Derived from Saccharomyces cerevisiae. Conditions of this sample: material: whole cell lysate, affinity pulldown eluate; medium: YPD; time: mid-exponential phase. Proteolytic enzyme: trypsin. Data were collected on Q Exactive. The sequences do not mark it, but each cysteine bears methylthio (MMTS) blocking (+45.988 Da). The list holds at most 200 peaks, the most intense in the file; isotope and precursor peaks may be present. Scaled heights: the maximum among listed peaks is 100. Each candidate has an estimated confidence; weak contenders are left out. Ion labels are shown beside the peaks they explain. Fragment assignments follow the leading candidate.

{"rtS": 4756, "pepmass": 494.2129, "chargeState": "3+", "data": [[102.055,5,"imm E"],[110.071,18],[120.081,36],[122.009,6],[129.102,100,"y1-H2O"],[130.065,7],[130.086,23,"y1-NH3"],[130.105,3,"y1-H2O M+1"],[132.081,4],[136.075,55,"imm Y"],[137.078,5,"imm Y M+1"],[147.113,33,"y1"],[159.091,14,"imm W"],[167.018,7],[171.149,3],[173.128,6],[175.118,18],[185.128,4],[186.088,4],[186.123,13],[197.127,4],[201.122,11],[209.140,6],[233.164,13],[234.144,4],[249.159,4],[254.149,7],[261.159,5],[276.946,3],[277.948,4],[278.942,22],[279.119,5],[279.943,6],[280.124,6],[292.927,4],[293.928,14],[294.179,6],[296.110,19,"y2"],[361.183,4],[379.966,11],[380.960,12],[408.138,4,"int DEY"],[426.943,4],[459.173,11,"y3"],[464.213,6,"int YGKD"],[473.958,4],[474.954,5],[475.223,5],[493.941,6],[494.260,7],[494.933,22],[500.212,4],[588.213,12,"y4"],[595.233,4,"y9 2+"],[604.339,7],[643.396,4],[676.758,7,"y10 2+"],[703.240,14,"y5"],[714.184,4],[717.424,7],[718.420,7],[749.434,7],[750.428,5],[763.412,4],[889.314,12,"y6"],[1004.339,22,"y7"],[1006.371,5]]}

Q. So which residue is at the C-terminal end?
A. K = lysine.

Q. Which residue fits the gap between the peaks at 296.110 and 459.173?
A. The gap equals 163.063 and corresponds to tyrosine (Y), which has a residue mass of 163.063.

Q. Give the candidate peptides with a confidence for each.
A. KYGKDWDEYCK
Assignment confidence: very high, 99%

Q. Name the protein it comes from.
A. Delta(24(24(1)))-sterol reductase ERG4 (ERG4, P25340), residues 452 to 462.

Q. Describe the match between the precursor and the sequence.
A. The calculated m/z comes out at 494.2127, for an error of +0.4 ppm.